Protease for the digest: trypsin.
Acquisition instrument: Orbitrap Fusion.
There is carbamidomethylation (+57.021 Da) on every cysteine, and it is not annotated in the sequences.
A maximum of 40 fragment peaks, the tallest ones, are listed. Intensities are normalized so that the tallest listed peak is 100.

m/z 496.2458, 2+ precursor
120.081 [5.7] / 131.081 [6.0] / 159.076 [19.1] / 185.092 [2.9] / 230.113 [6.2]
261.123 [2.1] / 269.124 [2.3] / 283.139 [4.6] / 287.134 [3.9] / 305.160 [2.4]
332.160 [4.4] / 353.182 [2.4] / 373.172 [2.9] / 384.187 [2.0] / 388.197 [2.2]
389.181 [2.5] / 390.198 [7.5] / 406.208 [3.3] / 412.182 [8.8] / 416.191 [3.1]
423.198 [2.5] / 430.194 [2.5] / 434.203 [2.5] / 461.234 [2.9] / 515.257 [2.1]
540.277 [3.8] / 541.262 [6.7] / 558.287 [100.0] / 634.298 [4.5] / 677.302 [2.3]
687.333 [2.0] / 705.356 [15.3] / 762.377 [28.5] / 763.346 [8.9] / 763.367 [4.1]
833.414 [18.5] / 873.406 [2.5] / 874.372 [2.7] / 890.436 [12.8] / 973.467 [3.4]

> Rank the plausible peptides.
TGAGFPANEK
Chance of being right: 0.99

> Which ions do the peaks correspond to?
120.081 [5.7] [F immonium] / 131.081 [6.0] [a2] / 159.076 [19.1] [b2] / 185.092 [2.9] [?] / 230.113 [6.2] [b3]
261.123 [2.1] [?] / 269.124 [2.3] [b4-H2O] / 283.139 [4.6] [int. PAN] / 287.134 [3.9] [b4] / 305.160 [2.4] [?]
332.160 [4.4] [?] / 353.182 [2.4] [y6++] / 373.172 [2.9] [y3-NH3] / 384.187 [2.0] [?] / 388.197 [2.2] [?]
389.181 [2.5] [?] / 390.198 [7.5] [y3] / 406.208 [3.3] [a5] / 412.182 [8.8] [int. PANE] / 416.191 [3.1] [b5-H2O]
423.198 [2.5] [?] / 430.194 [2.5] [?] / 434.203 [2.5] [b5] / 461.234 [2.9] [y4] / 515.257 [2.1] [?]
540.277 [3.8] [y5-H2O] / 541.262 [6.7] [y5-NH3] / 558.287 [100.0] [y5] / 634.298 [4.5] [?] / 677.302 [2.3] [?]
687.333 [2.0] [?] / 705.356 [15.3] [y6] / 762.377 [28.5] [y7] / 763.346 [8.9] [?] / 763.367 [4.1] [?]
833.414 [18.5] [y8] / 873.406 [2.5] [y9-NH3] / 874.372 [2.7] [?] / 890.436 [12.8] [y9] / 973.467 [3.4] [?]